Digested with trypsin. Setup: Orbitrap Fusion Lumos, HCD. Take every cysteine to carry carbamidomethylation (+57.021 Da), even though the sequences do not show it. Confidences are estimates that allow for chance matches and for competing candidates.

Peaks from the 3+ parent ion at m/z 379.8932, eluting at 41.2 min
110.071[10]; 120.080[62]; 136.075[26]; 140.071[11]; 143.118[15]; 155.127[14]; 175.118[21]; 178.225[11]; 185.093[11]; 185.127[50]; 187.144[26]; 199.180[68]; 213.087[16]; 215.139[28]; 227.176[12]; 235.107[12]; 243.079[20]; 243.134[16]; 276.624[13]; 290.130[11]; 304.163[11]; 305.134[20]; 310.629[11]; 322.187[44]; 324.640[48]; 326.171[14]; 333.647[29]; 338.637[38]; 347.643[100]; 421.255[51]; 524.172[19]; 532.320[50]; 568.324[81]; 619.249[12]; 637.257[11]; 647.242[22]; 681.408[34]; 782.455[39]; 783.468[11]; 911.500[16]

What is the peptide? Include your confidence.
LLETLFVHR(+10) [confident]

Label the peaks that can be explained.
185.13 y1
322.19 y2
421.26 y3
568.32 y4
681.41 y5
782.46 y6
911.50 y7
227.18 b2
199.18 a2
187.14 internal TL-CO
215.14 internal TL
243.13 internal LE
110.07 immonium H
120.08 immonium F

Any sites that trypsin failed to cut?
Count: 0.

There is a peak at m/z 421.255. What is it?
Ion y3 is the peak at m/z 421.255: the last 3 residues (VHR), charge 1+.